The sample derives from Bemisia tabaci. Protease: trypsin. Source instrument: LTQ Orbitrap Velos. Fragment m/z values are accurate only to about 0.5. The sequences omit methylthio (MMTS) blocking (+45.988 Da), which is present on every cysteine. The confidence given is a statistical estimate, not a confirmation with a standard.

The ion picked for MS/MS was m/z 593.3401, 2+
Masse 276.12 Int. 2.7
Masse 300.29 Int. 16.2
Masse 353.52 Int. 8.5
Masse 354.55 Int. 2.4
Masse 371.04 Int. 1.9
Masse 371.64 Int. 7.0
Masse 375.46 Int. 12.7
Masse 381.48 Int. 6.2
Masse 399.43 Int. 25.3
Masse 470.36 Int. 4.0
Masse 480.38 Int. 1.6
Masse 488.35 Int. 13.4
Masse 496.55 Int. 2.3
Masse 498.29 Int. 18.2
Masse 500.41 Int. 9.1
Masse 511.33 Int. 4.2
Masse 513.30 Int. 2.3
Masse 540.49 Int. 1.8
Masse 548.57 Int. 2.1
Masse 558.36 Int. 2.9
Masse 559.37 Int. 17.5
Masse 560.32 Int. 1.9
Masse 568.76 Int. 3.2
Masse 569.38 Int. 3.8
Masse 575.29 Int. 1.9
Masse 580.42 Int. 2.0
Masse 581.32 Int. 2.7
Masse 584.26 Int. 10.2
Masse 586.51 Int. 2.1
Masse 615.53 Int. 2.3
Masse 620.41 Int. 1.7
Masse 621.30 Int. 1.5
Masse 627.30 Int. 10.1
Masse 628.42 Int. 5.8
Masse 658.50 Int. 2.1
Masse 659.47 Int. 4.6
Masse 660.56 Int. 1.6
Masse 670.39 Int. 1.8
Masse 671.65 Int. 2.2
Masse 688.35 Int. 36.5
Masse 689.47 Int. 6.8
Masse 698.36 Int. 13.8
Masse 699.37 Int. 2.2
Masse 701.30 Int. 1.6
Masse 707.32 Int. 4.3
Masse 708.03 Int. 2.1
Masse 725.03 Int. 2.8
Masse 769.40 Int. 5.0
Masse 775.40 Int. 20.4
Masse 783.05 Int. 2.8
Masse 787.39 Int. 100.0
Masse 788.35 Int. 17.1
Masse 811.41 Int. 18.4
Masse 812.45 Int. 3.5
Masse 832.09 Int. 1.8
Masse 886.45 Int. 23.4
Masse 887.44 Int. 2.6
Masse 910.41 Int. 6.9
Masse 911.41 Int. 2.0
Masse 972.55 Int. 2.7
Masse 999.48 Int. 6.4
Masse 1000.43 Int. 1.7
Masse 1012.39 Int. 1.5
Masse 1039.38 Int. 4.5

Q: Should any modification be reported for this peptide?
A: Negative.

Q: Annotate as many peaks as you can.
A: y2 (276.12) | y4 (488.35) | y5 (559.37) | y6 (688.35) | y7 (787.39) | y8 (886.45) | y9^2+ (500.41) | b3 (300.29) | b5 (498.29) | b6 (627.30) | b7 (698.36) | b8 (811.41) | b9 (910.41) | y7-18 (769.40) | p-18^2+ (584.26) | y5 iso1 (560.32) | y6 iso1 (689.47) | b7 iso1 (699.37) | y7 iso1 (788.35) | b8 iso1 (812.45) | y8 iso1 (887.44) | b9 iso1 (911.41)

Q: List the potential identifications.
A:
1. ADLVVEAIVEK: 99%